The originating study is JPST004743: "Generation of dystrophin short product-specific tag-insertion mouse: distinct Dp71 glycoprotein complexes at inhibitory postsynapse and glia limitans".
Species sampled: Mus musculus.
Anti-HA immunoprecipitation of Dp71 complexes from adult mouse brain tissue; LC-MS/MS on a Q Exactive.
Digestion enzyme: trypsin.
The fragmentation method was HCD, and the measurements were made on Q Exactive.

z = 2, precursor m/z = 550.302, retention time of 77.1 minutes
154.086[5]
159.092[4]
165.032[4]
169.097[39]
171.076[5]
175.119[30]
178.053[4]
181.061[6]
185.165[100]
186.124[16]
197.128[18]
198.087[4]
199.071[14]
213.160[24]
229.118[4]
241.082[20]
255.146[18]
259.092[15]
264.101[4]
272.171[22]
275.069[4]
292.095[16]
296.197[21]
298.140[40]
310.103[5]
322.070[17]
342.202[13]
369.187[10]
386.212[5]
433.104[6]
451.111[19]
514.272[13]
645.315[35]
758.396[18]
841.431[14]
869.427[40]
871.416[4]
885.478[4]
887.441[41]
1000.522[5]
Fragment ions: [(175.119, "y(1)"), (185.165, "a(2)"), (213.160, "b(2)"), (255.146, "y(2)-NH3"), (272.171, "y(2)"), (342.202, "b(3)"), (369.187, "y(3)-NH3"), (386.212, "y(3)"), (514.272, "y(4)"), (645.315, "y(5)"), (758.396, "y(6)"), (869.427, "y(7)-H2O"), (887.441, "y(7)"), (1000.522, "y(8)")]
Match: VIT(+27.99)IMQNPR
Confidence in the match: 90%
Formula: C47H82N14O14S
Theoretical neutral mass: 1098.5856 Da
Observed mass: 1098.589 Da
Order taken from the database: none